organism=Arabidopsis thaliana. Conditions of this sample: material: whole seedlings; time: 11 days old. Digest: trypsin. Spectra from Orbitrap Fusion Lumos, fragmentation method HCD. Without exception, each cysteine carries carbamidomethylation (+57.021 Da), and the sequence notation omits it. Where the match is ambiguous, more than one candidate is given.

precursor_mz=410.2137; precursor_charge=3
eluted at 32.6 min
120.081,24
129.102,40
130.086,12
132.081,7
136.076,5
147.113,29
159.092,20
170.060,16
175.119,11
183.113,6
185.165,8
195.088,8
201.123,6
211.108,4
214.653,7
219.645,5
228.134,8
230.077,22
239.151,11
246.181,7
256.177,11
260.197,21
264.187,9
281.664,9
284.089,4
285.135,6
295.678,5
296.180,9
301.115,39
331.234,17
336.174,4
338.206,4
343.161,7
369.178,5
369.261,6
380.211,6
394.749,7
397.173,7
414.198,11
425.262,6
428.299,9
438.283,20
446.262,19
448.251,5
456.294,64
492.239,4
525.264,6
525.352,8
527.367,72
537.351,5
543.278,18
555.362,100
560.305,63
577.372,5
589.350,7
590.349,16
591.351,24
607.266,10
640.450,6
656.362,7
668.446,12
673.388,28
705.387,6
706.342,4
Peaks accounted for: 246.18 y(2) +KV, 448.25 y(7)²⁺, 492.24 b(7)²⁺, 120.08 immonium F, 159.09 immonium W
Likeliest peptide: WFHVHEFKV
Estimated confidence: tentative
Further peaks fit a co-eluting peptide: VRISVLNDALK, 3+, precursor 409.92. Ions: 147.11 y(1), 256.18 b(2), 260.20 y(2), 331.23 y(3), 369.26 b(3), 446.26 y(4), 456.29 b(4), 555.36 b(5), 560.31 y(5), 668.45 b(6), 673.39 y(6)